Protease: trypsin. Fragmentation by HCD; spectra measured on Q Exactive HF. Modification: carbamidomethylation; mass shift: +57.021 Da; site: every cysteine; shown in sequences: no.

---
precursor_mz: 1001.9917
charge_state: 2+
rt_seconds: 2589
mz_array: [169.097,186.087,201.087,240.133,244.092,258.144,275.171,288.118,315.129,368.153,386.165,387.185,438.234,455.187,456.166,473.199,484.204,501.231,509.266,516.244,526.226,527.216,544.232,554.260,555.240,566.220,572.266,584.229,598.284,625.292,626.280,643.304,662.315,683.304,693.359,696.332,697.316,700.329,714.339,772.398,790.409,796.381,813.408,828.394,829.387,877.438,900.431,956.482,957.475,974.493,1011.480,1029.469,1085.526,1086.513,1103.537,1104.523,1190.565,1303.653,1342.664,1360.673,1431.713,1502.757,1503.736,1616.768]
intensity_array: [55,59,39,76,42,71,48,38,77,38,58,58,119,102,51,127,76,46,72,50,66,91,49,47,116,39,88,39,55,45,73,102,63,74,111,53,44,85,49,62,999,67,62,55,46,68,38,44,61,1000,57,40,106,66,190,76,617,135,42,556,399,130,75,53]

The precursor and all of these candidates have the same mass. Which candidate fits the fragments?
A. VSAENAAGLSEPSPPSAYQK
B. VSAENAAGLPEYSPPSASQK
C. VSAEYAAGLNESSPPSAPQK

VSAENAAGLSEPSPPSAYQK, listed as A. Matches among the b and y ions: 21 for A, 14 for B and 4 for C.

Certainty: 99%
Peak assignments:
| m/z | ion |
|---|---|
| 169.10 | b2-H2O |
| 186.09 | int. NA |
| 201.09 | int. AE |
| 240.13 | b3-H2O |
| 244.09 | int. EN |
| 258.14 | b3 |
| 275.17 | y2 |
| 288.12 | int. SAE |
| 315.13 | int. AEN |
| 386.17 | int. AENA |
| 387.19 | b4 |
| 438.23 | y3 |
| 484.20 | b5-NH3 |
| 501.23 | b5 |
| 509.27 | y4 |
| 516.24 | int. PPSAY |
| 554.26 | b6-H2O |
| 555.24 | b6-NH3 |
| 572.27 | b6 |
| 625.29 | b7-H2O |
| 626.28 | b7-NH3 |
| 643.30 | b7 |
| 683.30 | b8-NH3 |
| 693.36 | y6 |
| 700.33 | b8 |
| 772.40 | y7-H2O |
| 790.41 | y7 |
| 796.38 | b9-NH3 |
| 813.41 | b9 |
| 877.44 | y8 |
| 900.43 | b10 |
| 956.48 | y9-H2O |
| 957.48 | y9-NH3 |
| 974.49 | y9 |
| 1011.48 | b11-H2O |
| 1085.53 | y10-H2O |
| 1086.51 | y10-NH3 |
| 1103.54 | y10 |
| 1190.57 | y11 |
| 1303.65 | y12 |
| 1342.66 | y13-H2O |
| 1360.67 | y13 |
| 1431.71 | y14 |
| 1502.76 | y15 |